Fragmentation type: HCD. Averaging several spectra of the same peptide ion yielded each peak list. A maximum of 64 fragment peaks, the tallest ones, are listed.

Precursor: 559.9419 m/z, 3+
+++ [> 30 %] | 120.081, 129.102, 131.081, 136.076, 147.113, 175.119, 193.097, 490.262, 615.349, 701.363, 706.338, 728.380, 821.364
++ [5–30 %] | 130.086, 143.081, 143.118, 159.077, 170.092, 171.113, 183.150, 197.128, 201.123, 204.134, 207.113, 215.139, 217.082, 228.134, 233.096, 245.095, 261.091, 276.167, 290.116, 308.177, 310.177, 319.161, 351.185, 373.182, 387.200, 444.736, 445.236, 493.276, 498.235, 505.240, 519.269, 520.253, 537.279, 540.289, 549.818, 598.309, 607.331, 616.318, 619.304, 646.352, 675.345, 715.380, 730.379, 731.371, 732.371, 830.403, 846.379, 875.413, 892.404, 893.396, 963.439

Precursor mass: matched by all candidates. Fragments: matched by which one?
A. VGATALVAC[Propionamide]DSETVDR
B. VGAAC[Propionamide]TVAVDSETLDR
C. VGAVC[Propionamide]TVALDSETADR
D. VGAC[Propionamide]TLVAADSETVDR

Answer: D (VGAC[Propionamide]TLVAADSETVDR). b and y ions matched: 7 for A, 2 for B, 3 for C and 10 for D.

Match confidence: secure, 99%
Marked peaks: a2 = 129.102, y1 = 175.119, b3 = 228.134, y4 = 490.262, b6 = 616.318, y5 = 619.304, y6 = 706.338, b7 = 715.380, y7 = 821.364, y8 = 892.404, y8 iso1 = 893.396, y9 = 963.439